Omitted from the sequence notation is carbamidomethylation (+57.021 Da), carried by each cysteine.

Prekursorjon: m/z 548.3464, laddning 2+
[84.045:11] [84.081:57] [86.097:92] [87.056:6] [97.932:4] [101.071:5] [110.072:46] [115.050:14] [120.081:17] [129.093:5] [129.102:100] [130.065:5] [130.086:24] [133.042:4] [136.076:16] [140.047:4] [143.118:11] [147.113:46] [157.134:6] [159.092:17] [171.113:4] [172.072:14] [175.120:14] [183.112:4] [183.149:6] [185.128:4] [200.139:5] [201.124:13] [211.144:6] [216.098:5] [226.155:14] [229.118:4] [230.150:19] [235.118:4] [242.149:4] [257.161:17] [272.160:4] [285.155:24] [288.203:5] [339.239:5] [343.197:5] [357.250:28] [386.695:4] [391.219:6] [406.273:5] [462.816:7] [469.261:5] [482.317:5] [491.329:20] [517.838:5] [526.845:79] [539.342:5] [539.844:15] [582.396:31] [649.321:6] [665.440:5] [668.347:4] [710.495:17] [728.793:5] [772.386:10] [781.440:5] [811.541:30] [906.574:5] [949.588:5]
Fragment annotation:
y1-H2O 129.102
immonium L/I 86.097
immonium K-NH3 84.081
y1 147.113
y5 582.396
y7 811.541
y3 357.250
y1-NH3 130.086
b3 285.155
y9(2+) 491.329
internal TK 230.150
y6 710.495
a3 257.161
b1 115.050
internal KP 226.155
b2 172.072
internal GL-CO 143.118
y8(2+) 462.816
a1 87.056
internal PI-CO 183.149
internal PI 211.144
b9 949.588
precursor-H2O(2+) 539.342
y9-H2O(2+) 482.317
y3-H2O 339.239
y7(2+) 406.273
internal GL 171.113
internal GLT 272.160
Call: (carb)-AGLTKPKPIK (moderate, 80%)
Precursor neutral mass: 1094.678 Da

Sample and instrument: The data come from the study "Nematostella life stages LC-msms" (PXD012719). The origin of the sample is Nematostella vectensis. Cleaved with trypsin. Peptides were fragmented with HCD and the spectra were recorded on Q Exactive.